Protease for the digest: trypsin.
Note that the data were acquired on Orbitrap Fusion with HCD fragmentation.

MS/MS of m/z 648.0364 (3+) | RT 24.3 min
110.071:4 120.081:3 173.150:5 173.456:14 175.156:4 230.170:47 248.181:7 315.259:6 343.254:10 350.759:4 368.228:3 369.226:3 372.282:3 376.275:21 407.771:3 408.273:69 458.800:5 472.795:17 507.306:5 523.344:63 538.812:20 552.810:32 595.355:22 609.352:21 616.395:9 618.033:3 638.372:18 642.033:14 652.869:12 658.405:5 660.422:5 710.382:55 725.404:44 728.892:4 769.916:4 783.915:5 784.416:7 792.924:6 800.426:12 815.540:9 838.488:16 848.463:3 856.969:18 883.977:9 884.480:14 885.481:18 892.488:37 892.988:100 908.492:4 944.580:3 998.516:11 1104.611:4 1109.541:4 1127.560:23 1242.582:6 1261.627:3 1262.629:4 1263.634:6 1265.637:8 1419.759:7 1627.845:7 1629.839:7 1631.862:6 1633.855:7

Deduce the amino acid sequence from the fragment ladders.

Charge 3+ and m/z 648.0364 put the neutral mass of the precursor at 1941.087 Da.

y ions, from the C-terminus, starting at water plus a proton (19.018):
y1 376.275: +357.257 = K(+229.16)
y2 523.344: +147.069 = F
y3 638.372: +115.028 = D
y4 725.404: +87.032 = S
y5 838.488: +113.084 = L/I
y6 998.516: +160.028 = C(+57.02)
y7 1127.560: +129.044 = E
y8 1242.582: +115.022 = D
Taking the last y ion from MH+ leaves 699.51 = tentatively K(+229.16) + L/I, after taking off the terminal +229.16, order unknown

b fragments, read from the N-terminus, starting with one proton (1.007):
b1 343.254: +342.247 = L/I with the terminal +229.16
b3 815.540: +472.286 = tentatively D + K(+229.16), order unknown
b4 944.580: +129.040 = E
b5 1104.611: +160.031 = C(+57.02)
b(n) 1419.759: +315.148 = a stretch that the mass alone does not identify
Mass difference, last b ion to MH+ minus H2O: 504.33 = tentatively F + K(+229.16), order unknown

The complement of y 1242.582 lies 357.27 from b 343.254: K(+229.16)

The matching sequence is [+229.1629]-LK[+229.1629]DEC[+57.0215]LSDFK[+229.1629], which has a calculated mass of 1941.085 Da. Note that the steps do not separate L from I.

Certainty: confident
Marked peaks:
y1	376.275
y2	523.344
y3	638.372
y4	725.404
y5	838.488
y6	998.516
y7	1127.560
y8	1242.582
y9(2+)	800.426
b1	343.254
b2(2+)	350.759
b3	815.540
b3(2+)	408.273
b4	944.580
b4(2+)	472.795
b5	1104.611
b5(2+)	552.810
b6(2+)	609.352
b7(2+)	652.869
b8	1419.759
b8(2+)	710.382
b9(2+)	783.915
y7-18	1109.541
a1	315.259
parent-18(3+)	642.033
F immonium	120.081
intact tag	230.170
b9(2+) isotope	784.416